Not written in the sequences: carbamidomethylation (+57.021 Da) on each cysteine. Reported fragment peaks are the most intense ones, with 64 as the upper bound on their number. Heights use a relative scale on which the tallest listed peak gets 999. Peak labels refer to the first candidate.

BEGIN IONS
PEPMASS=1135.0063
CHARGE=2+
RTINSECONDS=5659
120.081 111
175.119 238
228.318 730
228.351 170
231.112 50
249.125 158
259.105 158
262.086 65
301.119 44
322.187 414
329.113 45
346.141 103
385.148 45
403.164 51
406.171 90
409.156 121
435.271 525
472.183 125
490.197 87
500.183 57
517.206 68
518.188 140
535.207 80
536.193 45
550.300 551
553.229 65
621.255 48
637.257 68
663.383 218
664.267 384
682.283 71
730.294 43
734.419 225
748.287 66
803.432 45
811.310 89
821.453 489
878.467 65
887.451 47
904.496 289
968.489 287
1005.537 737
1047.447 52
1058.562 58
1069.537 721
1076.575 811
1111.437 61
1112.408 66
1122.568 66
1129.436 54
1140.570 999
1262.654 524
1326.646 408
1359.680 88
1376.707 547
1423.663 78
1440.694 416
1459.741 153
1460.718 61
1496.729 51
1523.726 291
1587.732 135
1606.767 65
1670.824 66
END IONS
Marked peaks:
m/z 175.119: y1
m/z 322.187: y2
m/z 435.271: y3
m/z 550.300: y4
m/z 663.383: y5
m/z 734.419: y6
m/z 821.453: y7
m/z 968.489: y8
m/z 1069.537: y9
m/z 1140.570: y10
m/z 1326.646: y11
m/z 1440.694: y12
m/z 1587.732: y13
m/z 682.283: b6
m/z 1129.436: b9
m/z 803.432: y7-H2O
m/z 1005.537: y9-CH4SO
m/z 1076.575: y10-CH4SO
m/z 1122.568: y10-H2O
m/z 1262.654: y11-CH4SO
m/z 1423.663: y12-NH3
m/z 1523.726: y13-CH4SO
m/z 259.105: b2-H2O
m/z 346.141: b3-H2O
m/z 403.164: b4-H2O
m/z 517.206: b5-H2O
m/z 518.188: b5-NH3
m/z 664.267: b6-H2O
m/z 811.310: b7-H2O
m/z 1111.437: b9-H2O
m/z 1112.408: b9-NH3
m/z 249.125: a2
m/z 262.086: M(ox)N internal
m/z 406.171: FSGN internal
m/z 409.156: NFM(ox) internal
m/z 120.081: imm(F)
Best hit: EFSGNFM(ox)NWATM(ox)SAIDIFR
How sure: very high
PTMs: oxidation on M7 and oxidation on M12 | Chemical formula: C101H145N25O31S2 | Calculated mass: 2267.9980 Da | Precursor error: +0.0 ppm | Share of listed intensity explained: 75% | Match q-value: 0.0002 | Neutral mass: 2267.998 Da

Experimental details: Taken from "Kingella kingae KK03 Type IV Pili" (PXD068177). The sample is from Kingella kingae PYKK081. The sample: strain: KK03; genotype: wild type; material: purified type IV pili; medium: chocolate agar. Enzyme: trypsin. Run on Orbitrap Exploris 480.